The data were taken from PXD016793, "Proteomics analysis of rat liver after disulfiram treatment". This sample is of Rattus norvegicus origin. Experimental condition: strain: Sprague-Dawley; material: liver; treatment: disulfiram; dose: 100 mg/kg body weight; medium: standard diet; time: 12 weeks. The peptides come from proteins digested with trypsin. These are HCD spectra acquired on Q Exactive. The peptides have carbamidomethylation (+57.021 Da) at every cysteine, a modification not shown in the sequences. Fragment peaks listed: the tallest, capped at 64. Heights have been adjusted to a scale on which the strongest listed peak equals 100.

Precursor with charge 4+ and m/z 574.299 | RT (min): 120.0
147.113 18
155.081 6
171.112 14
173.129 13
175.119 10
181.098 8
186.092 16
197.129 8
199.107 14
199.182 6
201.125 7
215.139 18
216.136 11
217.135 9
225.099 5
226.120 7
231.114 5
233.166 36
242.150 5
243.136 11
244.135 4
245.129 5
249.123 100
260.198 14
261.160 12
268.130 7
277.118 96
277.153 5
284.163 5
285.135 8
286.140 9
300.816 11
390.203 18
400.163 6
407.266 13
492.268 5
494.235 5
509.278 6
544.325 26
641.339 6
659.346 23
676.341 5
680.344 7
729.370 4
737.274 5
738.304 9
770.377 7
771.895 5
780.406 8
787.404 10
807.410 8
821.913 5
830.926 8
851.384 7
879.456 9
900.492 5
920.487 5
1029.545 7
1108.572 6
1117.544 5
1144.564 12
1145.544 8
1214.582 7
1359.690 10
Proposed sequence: FEIFPTSISKDELQN(+0.98)HFIK
Assignment confidence: firm, 98%
Mods: deamidation on N15 | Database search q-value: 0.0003 | Source protein: UDP-glucuronosyltransferase (LOC134478834, A0ABK0L4Q8) | Protein positions: 77-95 | Protein's organism: Rattus norvegicus
Ion assignments: 147.11: y1+, 171.11: internal-PT-CO, 173.13: internal-SI-CO, 181.10: internal-PT-H2O, 199.11: internal-PT, 201.13: internal-SI, 215.14: internal-EI-CO, 216.14: internal-SK, 217.14: internal-FP-CO, 233.17: internal-IF-CO, 242.15: internal-LQ, 243.14: internal-EI, 245.13: internal-FP, 249.12: a2+, 260.20: y2+, 261.16: internal-IF, 268.13: internal-PTS-H2O, 277.12: b2+, 285.14: internal-HF, 286.14: internal-PTS, 390.20: b3+, 400.16: internal-N(+0.98)HF, 407.27: y3+, 494.24: internal-LQN(+0.98)H, 544.33: y4+, 659.35: y5+, 680.34: y11++, 770.38: y6-NH3+, 771.90: y13-NH3++, 780.41: y13++, 787.40: y6+, 821.91: y14-H2O++, 830.93: y14++, 879.46: y15++, 900.49: y7+, 1029.55: y8+, 1144.56: y9+, 1359.69: y11+